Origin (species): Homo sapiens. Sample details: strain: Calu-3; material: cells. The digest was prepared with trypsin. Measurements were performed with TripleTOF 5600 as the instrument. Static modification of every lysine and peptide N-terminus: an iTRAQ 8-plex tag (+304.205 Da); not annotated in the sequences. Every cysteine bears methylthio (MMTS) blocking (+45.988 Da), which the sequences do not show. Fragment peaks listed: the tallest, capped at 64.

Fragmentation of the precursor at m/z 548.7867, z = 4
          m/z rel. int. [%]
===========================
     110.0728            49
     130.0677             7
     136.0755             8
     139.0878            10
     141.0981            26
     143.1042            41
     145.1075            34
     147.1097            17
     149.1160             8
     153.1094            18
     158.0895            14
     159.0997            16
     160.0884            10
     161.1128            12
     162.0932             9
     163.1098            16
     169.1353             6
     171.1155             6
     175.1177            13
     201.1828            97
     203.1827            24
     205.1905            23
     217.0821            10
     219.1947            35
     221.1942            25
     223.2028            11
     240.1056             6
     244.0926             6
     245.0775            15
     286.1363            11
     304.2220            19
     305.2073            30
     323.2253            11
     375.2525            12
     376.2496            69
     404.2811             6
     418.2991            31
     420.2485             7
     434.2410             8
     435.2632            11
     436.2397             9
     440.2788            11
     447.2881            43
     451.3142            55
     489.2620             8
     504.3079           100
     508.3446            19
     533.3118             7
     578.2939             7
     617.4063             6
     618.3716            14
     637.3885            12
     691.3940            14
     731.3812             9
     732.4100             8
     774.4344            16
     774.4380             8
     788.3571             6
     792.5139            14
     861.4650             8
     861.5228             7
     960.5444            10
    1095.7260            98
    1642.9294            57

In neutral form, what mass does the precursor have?
2191.118 Da, calculated as (m/z − 1.00728) × 4.

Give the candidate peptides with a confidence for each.
AAGIDEQENWHEGK
Conf.: 99%
Runners-up: none found

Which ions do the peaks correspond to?
110.0728: imm H | 376.2496: b1 | 447.2881: b2 | 451.3142: y1 | 504.3079: b3 | 508.3446: y2 | 637.3885: y3 | 731.3812: p+++ | 732.4100: b5 | 774.4380: y4 | 788.3571: y10++ | 861.4650: b6

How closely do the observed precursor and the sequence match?
Calculated m/z 548.7853 implies an error of +2.6 ppm.

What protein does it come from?
Cytosol aminopeptidase (LAP3, P28838), residues 105 to 118.

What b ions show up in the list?
b1, b2, b3, b5 and b6.